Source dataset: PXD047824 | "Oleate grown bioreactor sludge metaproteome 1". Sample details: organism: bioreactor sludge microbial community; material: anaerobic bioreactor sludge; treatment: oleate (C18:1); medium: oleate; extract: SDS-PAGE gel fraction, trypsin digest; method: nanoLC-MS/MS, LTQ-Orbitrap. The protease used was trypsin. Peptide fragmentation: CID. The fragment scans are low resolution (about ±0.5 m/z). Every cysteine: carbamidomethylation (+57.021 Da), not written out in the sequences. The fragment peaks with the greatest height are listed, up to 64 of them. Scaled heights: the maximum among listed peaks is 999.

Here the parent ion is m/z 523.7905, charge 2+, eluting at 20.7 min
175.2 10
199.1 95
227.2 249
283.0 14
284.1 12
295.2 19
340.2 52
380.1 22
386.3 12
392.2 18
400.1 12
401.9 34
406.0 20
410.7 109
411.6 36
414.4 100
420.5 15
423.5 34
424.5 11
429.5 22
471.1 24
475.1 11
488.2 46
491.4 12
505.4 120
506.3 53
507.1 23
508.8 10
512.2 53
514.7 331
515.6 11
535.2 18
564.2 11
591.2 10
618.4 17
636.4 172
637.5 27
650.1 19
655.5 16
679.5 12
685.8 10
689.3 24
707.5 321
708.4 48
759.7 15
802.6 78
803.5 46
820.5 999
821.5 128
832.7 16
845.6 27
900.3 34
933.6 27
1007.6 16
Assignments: 636.4 is y6 | 707.5 is y7 | 820.5 is y8 | 410.7 is y8++ | 933.6 is y9 | 227.2 is b2 | 340.2 is b3 | 689.3 is y7-H2O | 802.6 is y8-H2O | 401.9 is y8-H2O++ | 199.1 is a2 | 514.7 is parent-H2O++ | 637.5 is y6 iso1 | 708.4 is y7 iso1 | 821.5 is y8 iso1
Likeliest peptide: ILIATDGSEK [99%]
Modified residues: none; Share of listed intensity explained: 73%; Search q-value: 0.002